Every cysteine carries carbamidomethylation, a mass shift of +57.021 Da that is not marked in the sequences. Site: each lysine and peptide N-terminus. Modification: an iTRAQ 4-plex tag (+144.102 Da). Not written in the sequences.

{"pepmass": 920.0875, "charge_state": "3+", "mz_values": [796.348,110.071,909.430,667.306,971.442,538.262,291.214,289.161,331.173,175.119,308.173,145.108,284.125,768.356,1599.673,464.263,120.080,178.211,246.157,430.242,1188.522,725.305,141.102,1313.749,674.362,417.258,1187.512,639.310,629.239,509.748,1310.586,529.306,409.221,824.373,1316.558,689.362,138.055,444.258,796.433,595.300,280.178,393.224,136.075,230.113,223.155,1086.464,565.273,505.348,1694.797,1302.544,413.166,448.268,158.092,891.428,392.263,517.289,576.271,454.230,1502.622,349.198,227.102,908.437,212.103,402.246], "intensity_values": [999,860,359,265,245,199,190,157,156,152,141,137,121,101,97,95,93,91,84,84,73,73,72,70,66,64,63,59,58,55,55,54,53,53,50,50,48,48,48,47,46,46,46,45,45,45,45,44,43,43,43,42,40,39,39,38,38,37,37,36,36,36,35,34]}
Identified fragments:
- y1+, 175.119
- y3+, 289.161
- y5+, 565.273
- y6+, 725.305
- y7+, 824.373
- y8+, 971.442
- y9+, 1086.464
- y10+, 1187.512
- y11+, 1316.558
- y13+, 1502.622
- y14+, 1599.673
- b1+, 308.173
- b2+, 409.221
- b3+, 538.262
- b4+, 667.306
- b5+, 796.348
- b6+, 909.430
- y1-NH3+, 158.092
- b6-H2O+, 891.428
- a1+, 280.178
- a4+, 639.310
- a5+, 768.356
- PAD internal, 284.125
- PADE internal, 413.166
- PADETD internal, 629.239
- imm(H), 110.071
- imm(F), 120.080
- imm(Y), 136.075
- cleaved tag, 145.108
- y10+ iso1, 1188.522
Peptide call: YTEEELHIPADETDFVCFEGGR 99%
PTMs: only the fixed ones; Calculated monoisotopic mass: 2757.2350 Da; Mass error: +2.1 ppm; Intensity explained: 70%; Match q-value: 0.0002; Source protein: Transport and Golgi organization protein 1 homolog (Mia3, Q8BI84); Residues: 108-129; Species: Mus musculus; Observed mass: 2757.241 Da; Residues the ladder does not order: H7-I8, A10-D11, F18-E19

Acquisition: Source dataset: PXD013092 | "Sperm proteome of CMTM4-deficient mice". The sample was taken from Mus musculus. The sample: material: sperm; itraq mix: Cmtm4 knockout and wild type. Digestion of the proteins employed trypsin. The data come from Q Exactive.